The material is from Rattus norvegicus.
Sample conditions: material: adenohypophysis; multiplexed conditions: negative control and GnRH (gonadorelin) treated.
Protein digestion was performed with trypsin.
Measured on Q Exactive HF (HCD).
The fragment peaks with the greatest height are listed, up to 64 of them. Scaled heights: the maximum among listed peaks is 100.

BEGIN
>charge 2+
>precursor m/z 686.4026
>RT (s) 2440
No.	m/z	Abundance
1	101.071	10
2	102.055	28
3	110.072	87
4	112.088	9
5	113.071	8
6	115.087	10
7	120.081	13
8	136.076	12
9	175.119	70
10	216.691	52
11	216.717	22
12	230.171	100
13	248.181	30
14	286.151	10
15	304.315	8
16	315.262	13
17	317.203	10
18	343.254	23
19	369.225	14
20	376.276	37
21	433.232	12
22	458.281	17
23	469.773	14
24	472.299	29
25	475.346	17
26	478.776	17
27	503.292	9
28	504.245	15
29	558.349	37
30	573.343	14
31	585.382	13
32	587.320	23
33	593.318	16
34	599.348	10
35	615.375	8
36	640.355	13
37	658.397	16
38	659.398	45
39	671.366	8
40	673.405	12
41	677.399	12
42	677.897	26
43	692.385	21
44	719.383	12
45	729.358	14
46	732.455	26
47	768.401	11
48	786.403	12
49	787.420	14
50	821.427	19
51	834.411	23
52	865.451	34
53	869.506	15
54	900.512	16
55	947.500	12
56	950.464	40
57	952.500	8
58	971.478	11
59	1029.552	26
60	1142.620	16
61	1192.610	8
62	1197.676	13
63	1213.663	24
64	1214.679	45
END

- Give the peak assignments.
  101.071: Imm-Q; 102.055: Imm-E; 110.072: Imm-H; 112.088: Imm-R-NH3; 120.081: Imm-F; 175.119: y1+; 230.171: whole tag; 286.151: y2-NH3+; 315.262: a1+; 343.254: b1+; 469.773: b6-H2O++; 472.299: b2+; 478.776: b6++; 503.292: y4+; 585.382: b3+; 599.348: b8++; 640.355: y5+; 677.399: p-H2O++; 677.897: p-NH3++; 732.455: b4+; 787.420: y6+; 869.506: b5+; 900.512: y7+; 1029.552: y8+; 1197.676: b8+

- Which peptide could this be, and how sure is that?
  [TMT6plex]-LELFHSIQR [99%]
Another precursor seems to contribute: [TMT6plex]-NC[Carbamidomethyl]PQLEHLDLTGC[Carbamidomethyl]LR, 3+, precursor 685.68. Ions: 504.245: b2+; 729.358: b4+; 834.411: y7+; 947.500: y8+; 971.478: b6+